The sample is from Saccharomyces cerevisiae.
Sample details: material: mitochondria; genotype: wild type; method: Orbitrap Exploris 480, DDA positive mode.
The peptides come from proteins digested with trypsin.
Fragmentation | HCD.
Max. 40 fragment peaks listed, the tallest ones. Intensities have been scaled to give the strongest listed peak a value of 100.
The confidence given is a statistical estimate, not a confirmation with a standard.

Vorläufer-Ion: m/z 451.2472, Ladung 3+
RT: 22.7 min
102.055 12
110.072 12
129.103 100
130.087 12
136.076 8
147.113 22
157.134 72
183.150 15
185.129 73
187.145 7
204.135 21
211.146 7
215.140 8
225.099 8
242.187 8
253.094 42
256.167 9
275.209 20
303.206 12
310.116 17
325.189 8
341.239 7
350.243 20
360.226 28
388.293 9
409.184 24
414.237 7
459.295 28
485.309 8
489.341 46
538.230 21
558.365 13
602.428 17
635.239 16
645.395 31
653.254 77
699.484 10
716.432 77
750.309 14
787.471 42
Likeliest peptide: DHGVEDPLTLKK, near certain, 99%
Modifications: none
Chemical formula: C59H98N16O20
Matched intensity: 56%
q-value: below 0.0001
Protein match: Small ribosomal subunit protein uS17m (MRPS17, Q03246)
Neutral mass: 1350.720 Da
Identified fragments:
147.11 → y1
275.21 → y2
388.29 → y3
489.34 → y4
602.43 → y5
699.48 → y6
350.24 → y6^2+
253.09 → b2
310.12 → b3
409.18 → b4
538.23 → b5
653.25 → b6
750.31 → b7
129.10 → y1-18
130.09 → y1-17
341.24 → y6-18^2+
635.24 → b6-18
225.10 → a2
183.15 → int(PL-28)
187.15 → int(LT-28)
211.15 → int(PL)
215.14 → int(LT)
242.19 → int(LK)
102.06 → imm E
110.07 → imm H